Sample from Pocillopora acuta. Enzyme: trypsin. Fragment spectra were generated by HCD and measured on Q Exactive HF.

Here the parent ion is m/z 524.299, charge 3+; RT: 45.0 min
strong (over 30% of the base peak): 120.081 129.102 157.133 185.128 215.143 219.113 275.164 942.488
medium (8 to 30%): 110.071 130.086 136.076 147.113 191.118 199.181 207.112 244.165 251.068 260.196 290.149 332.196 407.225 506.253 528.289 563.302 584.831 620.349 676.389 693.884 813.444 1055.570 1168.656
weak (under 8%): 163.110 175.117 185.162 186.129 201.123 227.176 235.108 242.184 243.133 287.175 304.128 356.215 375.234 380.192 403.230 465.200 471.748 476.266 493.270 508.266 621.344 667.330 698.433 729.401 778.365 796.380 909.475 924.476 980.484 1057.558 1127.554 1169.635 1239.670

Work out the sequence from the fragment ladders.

Precursor m/z 524.299 at 3+ works out to 1569.875 Da neutral mass.

The y ions, taken from the C-terminus, build up from water plus a proton (19.018):
y1 147.113: +128.095 = K
y2 260.196: +113.083 = L/I
y4 476.266: +216.070 = possibly D + T, or E + S (order not shown)
y5 563.302: +87.036 = S
y6 676.389: +113.087 = L/I
y7 813.444: +137.055 = H
y8 942.488: +129.044 = E
y9 1055.570: +113.082 = L/I
y10 1168.656: +113.086 = L/I
End of the y ladder to MH+: 402.23 = a gap, not read here

Start at 1.007 (a proton) and follow the b series from the N-terminus:
b2 185.128: +184.121 = possibly A + L/I (order not shown)
b3 332.196: +147.068 = F
b4 403.230: +71.034 = A

Partial sequence: [gap 184.121]FALLEHLS[gap 216.070]LK. L = Leu or Ile.

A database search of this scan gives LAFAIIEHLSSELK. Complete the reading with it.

184.121 = LA (calculated 184.121)
216.070 = SE (calculated 216.075)
Whole peptide: calculated 1569.877 Da, measured 1569.875.

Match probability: 0.99
Ions assigned: H immonium 110.071, F immonium 120.081, y1-H2O 129.102, y1-NH3 130.086, y1 147.113, a2 157.133, b2 185.128, internal AF-CO 191.118, internal II-CO 199.181, internal LS 201.123, internal AF 219.113, internal II 227.176, y2-H2O 242.184, internal IE 243.133, y2 260.196, internal AFA 290.149, b3 332.196, internal IIE 356.215, internal IEH 380.192, b4 403.230, y7²⁺ 407.225, y8²⁺ 471.748, y4 476.266, y9²⁺ 528.289, y5 563.302, y10²⁺ 584.831, y11²⁺ 620.349, y6 676.389, y12²⁺ 693.884, y13²⁺ 729.401, y7 813.444, y8-H2O 924.476, y8 942.488, y9 1055.570, y10 1168.656